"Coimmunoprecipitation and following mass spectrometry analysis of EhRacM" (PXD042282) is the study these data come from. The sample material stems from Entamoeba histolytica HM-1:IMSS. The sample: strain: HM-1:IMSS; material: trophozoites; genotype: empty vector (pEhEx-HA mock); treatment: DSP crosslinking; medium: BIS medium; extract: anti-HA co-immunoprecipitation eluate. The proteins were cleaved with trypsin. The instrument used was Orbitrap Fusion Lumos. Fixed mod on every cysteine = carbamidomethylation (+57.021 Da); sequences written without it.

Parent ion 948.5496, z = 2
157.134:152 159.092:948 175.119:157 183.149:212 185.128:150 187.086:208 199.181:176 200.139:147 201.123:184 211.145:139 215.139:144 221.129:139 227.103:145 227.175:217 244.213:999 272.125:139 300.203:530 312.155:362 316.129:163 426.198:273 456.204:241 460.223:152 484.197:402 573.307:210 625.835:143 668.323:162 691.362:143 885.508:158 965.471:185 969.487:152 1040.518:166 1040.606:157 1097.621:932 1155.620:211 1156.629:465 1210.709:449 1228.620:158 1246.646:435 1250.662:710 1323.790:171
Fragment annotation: y10 at 1040.606 | y11 at 1097.621 | y12 at 1210.709 | y13 at 1323.790 | b2 at 227.175 | b5 at 573.307 | a2 at 199.181 | LTNM internal at 460.223
Peptide: LLTNMLIGPAVVLADEVK
Confidence in the match: very likely, 90%
Next best: -
Chemical formula: C86H150N20O25S
Theoretical neutral mass: 1895.0802 Da
Protein match: Arp2/3 complex 34 kDa subunit (EHI_091250, C4M782)
Residues: 114-131
Neutral mass: 1895.085 Da